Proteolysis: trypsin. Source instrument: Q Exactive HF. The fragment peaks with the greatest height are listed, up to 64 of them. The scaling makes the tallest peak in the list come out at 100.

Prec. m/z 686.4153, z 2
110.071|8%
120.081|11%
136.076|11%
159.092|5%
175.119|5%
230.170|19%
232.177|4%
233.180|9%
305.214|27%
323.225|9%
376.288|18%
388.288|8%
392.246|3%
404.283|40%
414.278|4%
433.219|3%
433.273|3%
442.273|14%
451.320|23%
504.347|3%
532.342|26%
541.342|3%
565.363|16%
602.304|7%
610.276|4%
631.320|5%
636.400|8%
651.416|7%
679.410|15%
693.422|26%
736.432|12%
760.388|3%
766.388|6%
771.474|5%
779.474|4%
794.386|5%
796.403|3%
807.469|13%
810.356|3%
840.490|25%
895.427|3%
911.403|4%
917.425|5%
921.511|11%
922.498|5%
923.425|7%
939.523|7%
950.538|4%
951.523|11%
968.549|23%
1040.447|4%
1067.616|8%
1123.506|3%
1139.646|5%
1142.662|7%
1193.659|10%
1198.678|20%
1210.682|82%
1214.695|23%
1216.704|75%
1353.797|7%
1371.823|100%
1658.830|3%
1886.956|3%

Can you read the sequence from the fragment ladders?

A neutral mass of 1370.816 Da follows from the precursor at m/z 686.4153 with charge 2+.

y series read C-terminus first; origin at water plus a proton (19.018):
y1 451.320: +432.302 = K(+304.21)
y2 565.363: +114.043 = N
y3 636.400: +71.037 = A
y4 693.422: +57.022 = G
y5 840.490: +147.068 = F
y6 968.549: +128.059 = Q
The last y ion falls 403.27 short of MH+, which corresponds to V with the terminal +304.21

b ladder from the N-terminus, baseline proton = 1.007:
b1 404.283: +403.276 = V with the terminal +304.21
b2 532.342: +128.059 = Q
b3 679.410: +147.068 = F
b4 736.432: +57.022 = G
b5 807.469: +71.037 = A
b6 921.511: +114.042 = N
Taking water and the last b ion from MH+ leaves 432.30 = K(+304.21)

The matched sequence, (tmtpro)-VQFGANK(tmtpro), has a theoretical mass of 1370.817 Da.

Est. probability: 0.99
Peak annotations: 451.320 -> y(1) | 565.363 -> y(2) | 636.400 -> y(3) | 693.422 -> y(4) | 840.490 -> y(5) | 968.549 -> y(6) | 404.283 -> b(1) | 532.342 -> b(2) | 679.410 -> b(3) | 736.432 -> b(4) | 807.469 -> b(5) | 921.511 -> b(6) | 951.523 -> y(6)-NH3 | 376.288 -> a(1) | 504.347 -> a(2) | 651.416 -> a(3) | 779.474 -> a(5) | 1371.823 -> parent | 120.081 -> immonium F | 305.214 -> whole tag